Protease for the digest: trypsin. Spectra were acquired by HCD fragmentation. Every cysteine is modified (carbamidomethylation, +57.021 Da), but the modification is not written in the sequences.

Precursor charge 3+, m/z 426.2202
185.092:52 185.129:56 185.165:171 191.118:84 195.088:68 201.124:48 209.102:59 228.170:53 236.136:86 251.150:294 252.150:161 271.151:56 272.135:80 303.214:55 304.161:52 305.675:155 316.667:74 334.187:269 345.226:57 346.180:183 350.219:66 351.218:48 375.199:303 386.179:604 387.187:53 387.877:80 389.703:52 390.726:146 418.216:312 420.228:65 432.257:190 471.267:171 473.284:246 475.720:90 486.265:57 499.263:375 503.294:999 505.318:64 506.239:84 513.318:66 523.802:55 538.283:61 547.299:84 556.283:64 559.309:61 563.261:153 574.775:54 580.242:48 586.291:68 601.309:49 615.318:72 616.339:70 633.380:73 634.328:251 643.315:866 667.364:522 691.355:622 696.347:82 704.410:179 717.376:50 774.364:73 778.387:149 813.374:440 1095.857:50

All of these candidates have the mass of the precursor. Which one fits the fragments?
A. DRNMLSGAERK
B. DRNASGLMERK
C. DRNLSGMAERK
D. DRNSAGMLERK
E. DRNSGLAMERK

C, i.e. DRNLSGMAERK.

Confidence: 99%
Fragment annotation:
* 303.21 = y2
* 432.26 = y3
* 503.29 = y4
* 252.15 = y4^2
* 634.33 = y5
* 691.36 = y6
* 346.18 = y6^2
* 778.39 = y7
* 387.88 = y10^3
* 272.14 = b2
* 386.18 = b3
* 499.26 = b4
* 586.29 = b5
* 643.32 = b6
* 774.36 = b7
* 486.27 = y4-NH3
* 471.27 = a4
* 615.32 = a6
* 201.12 = LS internal
* 271.15 = RN internal